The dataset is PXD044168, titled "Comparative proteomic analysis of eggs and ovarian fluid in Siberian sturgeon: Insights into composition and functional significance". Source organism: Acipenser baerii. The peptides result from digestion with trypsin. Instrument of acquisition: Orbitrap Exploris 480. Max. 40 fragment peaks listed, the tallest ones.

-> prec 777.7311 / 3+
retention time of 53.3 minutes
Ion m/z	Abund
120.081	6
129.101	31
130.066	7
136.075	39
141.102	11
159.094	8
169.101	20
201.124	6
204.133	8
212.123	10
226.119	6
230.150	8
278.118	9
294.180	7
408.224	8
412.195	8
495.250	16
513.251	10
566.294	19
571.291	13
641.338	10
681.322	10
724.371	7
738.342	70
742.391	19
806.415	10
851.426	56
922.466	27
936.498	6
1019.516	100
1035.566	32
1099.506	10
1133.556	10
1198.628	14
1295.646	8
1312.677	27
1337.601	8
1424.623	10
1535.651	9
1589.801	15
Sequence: TKPAGWTPPVYNPALGDASGFGK
Reliability: secure, 99%
Mods: none; Mass error: +0.8 ppm; Share of listed intensity explained: 79%; Backbone bonds with an ion: 14 of 22; Order not fixed by the main ion series: T1-K2, P3-W6, A18-S19, G20-F21, G22-K23
Explained peaks: 1019.52 (y11), 738.34 (y8), 851.43 (y9), 136.08 (imm. Y), 1035.57 (b10), 129.10 (y1-H2O), 1312.68 (b12), 922.47 (y10), 742.39 (b7), 566.29 (y6), 1589.80 (y16), 1198.63 (b11), 571.29 (internal PPVYN), 641.34 (b6), 1133.56 (y12), 681.32 (y7), 408.22 (y4), 159.09 (imm. W), 204.13 (y2), 230.15 (b2), 1295.65 (b12-NH3), 294.18 (internal PPV), 936.50 (b9), 226.12 (internal PAG), 120.08 (imm. F)